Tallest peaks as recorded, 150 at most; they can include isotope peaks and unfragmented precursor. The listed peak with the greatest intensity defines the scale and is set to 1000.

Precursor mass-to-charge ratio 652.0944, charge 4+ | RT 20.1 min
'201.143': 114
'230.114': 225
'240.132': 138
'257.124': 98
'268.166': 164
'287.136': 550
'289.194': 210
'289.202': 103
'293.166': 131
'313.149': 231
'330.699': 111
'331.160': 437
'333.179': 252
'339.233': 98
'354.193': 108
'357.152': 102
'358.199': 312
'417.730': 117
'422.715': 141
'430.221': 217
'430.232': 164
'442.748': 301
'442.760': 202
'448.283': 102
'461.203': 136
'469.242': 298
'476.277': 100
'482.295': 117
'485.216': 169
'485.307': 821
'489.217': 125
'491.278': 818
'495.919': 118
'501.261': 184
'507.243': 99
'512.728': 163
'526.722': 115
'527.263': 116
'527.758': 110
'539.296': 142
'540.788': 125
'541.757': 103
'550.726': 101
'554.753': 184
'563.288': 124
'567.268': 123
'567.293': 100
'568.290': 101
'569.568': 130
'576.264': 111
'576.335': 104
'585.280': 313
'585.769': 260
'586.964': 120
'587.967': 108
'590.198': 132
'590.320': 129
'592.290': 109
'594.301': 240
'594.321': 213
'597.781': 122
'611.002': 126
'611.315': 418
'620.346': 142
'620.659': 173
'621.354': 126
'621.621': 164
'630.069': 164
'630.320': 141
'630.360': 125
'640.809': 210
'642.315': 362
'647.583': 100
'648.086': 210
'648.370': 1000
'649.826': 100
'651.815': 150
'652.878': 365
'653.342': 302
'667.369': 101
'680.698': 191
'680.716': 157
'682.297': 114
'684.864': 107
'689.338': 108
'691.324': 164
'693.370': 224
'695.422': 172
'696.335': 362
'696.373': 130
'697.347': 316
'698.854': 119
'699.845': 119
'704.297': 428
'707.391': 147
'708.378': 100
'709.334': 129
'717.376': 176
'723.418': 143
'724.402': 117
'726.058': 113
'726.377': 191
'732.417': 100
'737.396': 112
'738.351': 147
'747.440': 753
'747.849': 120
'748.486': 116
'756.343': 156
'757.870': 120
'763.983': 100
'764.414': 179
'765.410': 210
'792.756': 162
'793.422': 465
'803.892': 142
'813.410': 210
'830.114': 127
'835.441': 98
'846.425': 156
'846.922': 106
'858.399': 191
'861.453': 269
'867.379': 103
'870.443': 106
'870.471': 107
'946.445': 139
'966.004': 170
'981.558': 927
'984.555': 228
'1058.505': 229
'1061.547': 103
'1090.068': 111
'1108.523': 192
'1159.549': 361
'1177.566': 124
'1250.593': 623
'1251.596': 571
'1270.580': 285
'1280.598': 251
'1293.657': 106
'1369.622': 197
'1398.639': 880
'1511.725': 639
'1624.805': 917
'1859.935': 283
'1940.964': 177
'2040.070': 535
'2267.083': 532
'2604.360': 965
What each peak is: 485.307 y5+, 648.370 y6+ +Y, 747.440 y7+ +V, 442.748 y8++ +H, 981.558 y9+ +P, 491.278 y9++, 732.417 y13++, 792.756 y21+++, 835.441 y22+++ +Q, 230.114 b2+ +TQ, 331.160 b3+ +T, 430.232 b4+ +V, 567.293 b5+ +H, 1270.580 b11+, 1398.639 b12+ +Q, 1511.725 b13+ +L, 1624.805 b14+ +I, 313.149 b3-H2O+, 747.849 b13-NH3++, 803.892 b14-H2O++, 1940.964 b17-NH3+, 539.296 a5+, 647.583 p-H2O++++, 268.166 PVA internal, 594.301 PHVYP internal, 693.370 PHVYPV internal
Potential peptides:
- TQTVHSTYSHQQLIPHVYPVAAK (99%)
Modifications: none
Bonds covered: 14 of 22
Source protein: Latent-transforming growth factor beta-binding protein 1 (Ltbp1, Q8CG19)
Protein positions: 523-545
Taxon: Mus musculus
Observed mass: 2604.348 Da
Order not fixed by the main ion series: S6-H10, P19-K23

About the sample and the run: Sample origin: Mus musculus. Digestion protease: trypsin. MS2 spectra: CID, acquired on Q Exactive HF.